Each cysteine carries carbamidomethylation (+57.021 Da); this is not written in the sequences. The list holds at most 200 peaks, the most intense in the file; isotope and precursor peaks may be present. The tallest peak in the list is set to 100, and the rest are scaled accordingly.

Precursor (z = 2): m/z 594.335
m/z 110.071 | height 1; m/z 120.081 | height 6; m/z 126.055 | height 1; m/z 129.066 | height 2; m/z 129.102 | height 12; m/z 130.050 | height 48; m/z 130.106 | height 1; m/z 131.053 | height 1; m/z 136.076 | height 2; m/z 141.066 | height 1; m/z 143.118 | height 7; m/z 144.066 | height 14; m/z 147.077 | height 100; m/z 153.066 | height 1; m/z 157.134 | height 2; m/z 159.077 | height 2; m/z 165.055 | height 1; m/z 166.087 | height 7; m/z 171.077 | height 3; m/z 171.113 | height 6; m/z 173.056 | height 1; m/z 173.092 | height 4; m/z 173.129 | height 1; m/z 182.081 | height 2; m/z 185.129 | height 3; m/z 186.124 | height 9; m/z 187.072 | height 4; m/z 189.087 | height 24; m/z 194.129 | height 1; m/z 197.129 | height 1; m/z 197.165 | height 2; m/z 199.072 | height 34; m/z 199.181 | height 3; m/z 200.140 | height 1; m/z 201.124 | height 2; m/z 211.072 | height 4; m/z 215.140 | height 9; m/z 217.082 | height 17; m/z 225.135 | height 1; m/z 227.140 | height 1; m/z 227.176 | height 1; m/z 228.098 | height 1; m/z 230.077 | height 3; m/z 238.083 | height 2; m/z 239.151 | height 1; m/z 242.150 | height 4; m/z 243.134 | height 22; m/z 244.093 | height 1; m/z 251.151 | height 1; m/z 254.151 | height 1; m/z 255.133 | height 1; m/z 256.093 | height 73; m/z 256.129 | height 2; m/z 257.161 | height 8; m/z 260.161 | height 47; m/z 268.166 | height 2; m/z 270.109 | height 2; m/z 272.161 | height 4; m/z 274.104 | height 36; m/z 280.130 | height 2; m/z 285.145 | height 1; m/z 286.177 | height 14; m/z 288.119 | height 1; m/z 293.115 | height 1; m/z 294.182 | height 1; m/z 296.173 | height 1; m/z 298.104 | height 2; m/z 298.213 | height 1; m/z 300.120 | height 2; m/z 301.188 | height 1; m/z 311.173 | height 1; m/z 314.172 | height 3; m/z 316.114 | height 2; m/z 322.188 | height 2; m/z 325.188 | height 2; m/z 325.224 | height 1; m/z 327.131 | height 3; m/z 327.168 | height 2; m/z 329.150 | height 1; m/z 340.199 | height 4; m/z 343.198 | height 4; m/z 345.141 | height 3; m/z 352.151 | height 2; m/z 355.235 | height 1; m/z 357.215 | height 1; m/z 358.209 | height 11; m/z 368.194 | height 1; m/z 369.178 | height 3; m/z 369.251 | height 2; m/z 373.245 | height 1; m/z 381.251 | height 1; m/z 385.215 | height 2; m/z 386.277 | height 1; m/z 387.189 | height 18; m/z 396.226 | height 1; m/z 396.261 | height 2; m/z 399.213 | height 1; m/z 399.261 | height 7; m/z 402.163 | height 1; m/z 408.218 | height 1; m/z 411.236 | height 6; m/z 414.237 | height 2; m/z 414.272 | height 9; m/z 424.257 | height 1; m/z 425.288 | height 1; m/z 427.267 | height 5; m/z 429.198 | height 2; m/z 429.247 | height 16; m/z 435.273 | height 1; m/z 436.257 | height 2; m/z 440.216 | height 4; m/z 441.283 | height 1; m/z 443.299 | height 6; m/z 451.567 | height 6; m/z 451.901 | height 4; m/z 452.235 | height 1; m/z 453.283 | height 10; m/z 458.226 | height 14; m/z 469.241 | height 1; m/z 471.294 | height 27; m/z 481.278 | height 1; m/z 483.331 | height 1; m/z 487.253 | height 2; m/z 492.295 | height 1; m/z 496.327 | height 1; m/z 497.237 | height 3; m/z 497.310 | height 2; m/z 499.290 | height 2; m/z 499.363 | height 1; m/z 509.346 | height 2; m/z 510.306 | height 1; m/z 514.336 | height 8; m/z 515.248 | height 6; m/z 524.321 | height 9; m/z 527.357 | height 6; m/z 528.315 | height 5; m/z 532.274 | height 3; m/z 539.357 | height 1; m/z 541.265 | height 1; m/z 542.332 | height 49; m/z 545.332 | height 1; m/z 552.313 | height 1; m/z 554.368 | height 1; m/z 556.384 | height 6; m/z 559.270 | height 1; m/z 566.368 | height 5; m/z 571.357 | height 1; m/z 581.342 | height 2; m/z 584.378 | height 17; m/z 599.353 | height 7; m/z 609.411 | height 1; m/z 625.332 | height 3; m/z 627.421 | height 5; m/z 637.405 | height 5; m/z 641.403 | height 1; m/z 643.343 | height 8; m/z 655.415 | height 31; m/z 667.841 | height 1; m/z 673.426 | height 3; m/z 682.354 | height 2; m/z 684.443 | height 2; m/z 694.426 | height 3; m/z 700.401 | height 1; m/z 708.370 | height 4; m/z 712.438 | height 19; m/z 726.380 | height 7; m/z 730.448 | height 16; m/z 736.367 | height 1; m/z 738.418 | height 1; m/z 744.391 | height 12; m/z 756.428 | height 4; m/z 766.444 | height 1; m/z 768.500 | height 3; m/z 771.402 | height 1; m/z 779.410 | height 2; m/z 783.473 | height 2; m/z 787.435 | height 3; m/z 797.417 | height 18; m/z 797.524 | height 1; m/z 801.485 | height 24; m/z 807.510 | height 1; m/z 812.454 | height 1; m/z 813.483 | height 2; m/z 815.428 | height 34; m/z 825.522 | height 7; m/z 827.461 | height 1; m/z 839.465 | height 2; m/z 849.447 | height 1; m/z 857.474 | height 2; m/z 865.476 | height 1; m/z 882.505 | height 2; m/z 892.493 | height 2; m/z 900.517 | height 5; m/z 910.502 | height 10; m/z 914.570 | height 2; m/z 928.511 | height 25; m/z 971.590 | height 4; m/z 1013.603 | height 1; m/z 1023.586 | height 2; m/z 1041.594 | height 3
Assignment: DTGLAGKTAIIQ
Posterior probability: 99%
Other possibilities: none
Molecular formula: C51H90N14O18
Theoretical neutral mass: 1186.6558 Da
Intensity explained: 65%
Protein match: Glutamate dehydrogenase (gdh-1, Q23621)
Organism: Caenorhabditis elegans
Observed mass: 1186.655 Da
Order not fixed by the main ion series: D1-T2
Peak annotations: 129.066 y1-18; 130.050 y1-17; 131.053 y1-17 13C; 141.066 internal-TG-18; 143.118 internal-GL-28; 147.077 y1; 157.134 internal-LA-28; 159.077 internal-TG; 171.113 internal-GL; 173.092 internal-TA; 185.129 internal-LA; 186.124 internal-GK; 189.087 a2; 199.072 b2-18; 199.181 internal-II-28; 217.082 b2; 227.176 internal-II; 242.150 y2-18; 243.134 y2-17; 254.151 internal-TGL-18; 256.093 b3-18; 257.161 internal-AGK; 260.161 y2; 268.166 internal-TAI-18; 272.161 internal-TGL; 274.104 b3; 286.177 internal-TAI; 298.213 internal-AII; 301.188 internal-KTA; 343.198 internal-TGLA; 355.235 y3-18; 357.215 y7-17^2; 358.209 internal-AGKT; 369.178 b4-18; 373.245 y3; 387.189 b4; 399.213 b9-18^2; 399.261 internal-TAII; 408.218 b9^2; 414.272 internal-KTAI; 440.216 b5-18; 458.226 b5; 487.253 a6; 497.237 b6-18; 515.248 b6; 528.315 y11-17^2; 545.332 y5; 625.332 b7-18; 643.343 b7; 655.415 y6-18; 673.426 y6; 712.438 y7-18; 726.380 b8-18; 730.448 y7; 744.391 b8; 783.473 y8-18; 787.435 a9; 797.417 b9-18; 801.485 y8; 815.428 b9; 900.517 a10; 910.502 b10-18; 914.570 y9; 928.511 b10; 971.590 y10; 1013.603 a11; 1023.586 b11-18; 1041.594 b11

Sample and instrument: The sample was taken from Caenorhabditis elegans. The sample: strain: syp-4::ha(ie29); gfp::cosa-1(meIs8); genotype: HA-tagged SYP-4, GFP-tagged COSA-1; material: meiotic nuclei from germline; time: young adult (48 hours after L1); medium: peptone-enriched nematode growth medium with E. coli OP50; treatment: bait: anti-HA antibody (SYP-4::HA); extract: anti-HA immunoprecipitation, in-gel digestion. The digest was prepared with chymotrypsin.